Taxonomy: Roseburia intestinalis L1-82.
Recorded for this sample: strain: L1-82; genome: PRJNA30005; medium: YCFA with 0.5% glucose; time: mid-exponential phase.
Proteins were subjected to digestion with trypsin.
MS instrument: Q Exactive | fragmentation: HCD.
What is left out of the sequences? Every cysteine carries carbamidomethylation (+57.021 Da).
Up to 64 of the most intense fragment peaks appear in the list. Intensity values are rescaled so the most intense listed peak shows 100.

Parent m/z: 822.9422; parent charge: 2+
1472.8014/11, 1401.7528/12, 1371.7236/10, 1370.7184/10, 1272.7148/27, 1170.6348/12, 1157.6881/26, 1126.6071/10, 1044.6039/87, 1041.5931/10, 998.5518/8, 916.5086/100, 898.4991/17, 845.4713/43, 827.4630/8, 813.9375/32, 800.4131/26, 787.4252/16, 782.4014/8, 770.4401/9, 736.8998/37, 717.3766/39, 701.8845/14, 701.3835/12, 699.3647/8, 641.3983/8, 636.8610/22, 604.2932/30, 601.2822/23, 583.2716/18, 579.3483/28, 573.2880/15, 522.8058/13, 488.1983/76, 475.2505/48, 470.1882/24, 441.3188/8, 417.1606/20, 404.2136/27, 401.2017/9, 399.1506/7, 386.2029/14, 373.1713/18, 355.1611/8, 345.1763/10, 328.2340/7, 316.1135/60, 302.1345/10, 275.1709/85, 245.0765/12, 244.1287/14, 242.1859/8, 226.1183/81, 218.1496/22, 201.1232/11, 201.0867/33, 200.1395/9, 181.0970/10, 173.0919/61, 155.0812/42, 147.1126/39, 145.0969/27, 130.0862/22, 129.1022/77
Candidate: ATAEDIKAKLEAEGAK - very high, 99%
Mods: none
Monoisotopic mass: 1643.8730 Da
Precursor error: -1.9 ppm
Matched intensity: 96%
Bonds covered: 15 of 15
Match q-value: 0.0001
Source protein: Large ribosomal subunit protein bL12 (rplL, C7G6S2)
What each peak is:
* 916.5086 = y9
* 1044.6039 = y10
* 275.1709 = y3
* 226.1183 = b3-H2O
* 129.1022 = y1-H2O
* 488.1983 = b5
* 173.0919 = b2
* 316.1135 = int. AED
* 475.2505 = y5
* 845.4713 = y8
* 155.0812 = b2-H2O
* 717.3766 = y7
* 147.1126 = y1
* 736.8998 = y14(2+)
* 201.0867 = int. AE
* 813.9375 = prec-H2O(2+)
* 604.2932 = y6
* 579.3483 = y11(2+)
* 145.0969 = a2
* 404.2136 = y4
* 1272.7148 = y12
* 1157.6881 = y11
* 800.4131 = b8
* 470.1882 = b5-H2O
* 601.2822 = b6
* 218.1496 = y2
* 130.0862 = y1-NH3
* 636.8610 = y12(2+)
* 417.1606 = int. TAED
* 583.2716 = b6-H2O
* 373.1713 = b4
* 898.4991 = y9-H2O
* 787.4252 = y15(2+)
* 573.2880 = a6
* 244.1287 = b3
* 701.8845 = y13(2+)+i
* 386.2029 = y4-H2O
* 522.8058 = y10(2+)
* 1401.7528 = y13
* 1170.6348 = b11
* 701.3835 = y13(2+)
* 245.0765 = int. ED
* 201.1232 = y2-NH3
* 1472.8014 = y14
* 302.1345 = int. TAE
* 1371.7236 = b13+i
* 1041.5931 = b10
* 345.1763 = a4
* 1370.7184 = b13
* 200.1395 = y2-H2O
* 827.4630 = y8-H2O
* 355.1611 = b4-H2O
* 782.4014 = b8-H2O
* 242.1859 = int. IK
* 699.3647 = y7-H2O
* 441.3188 = int. IKAK
* 328.2340 = int. KAK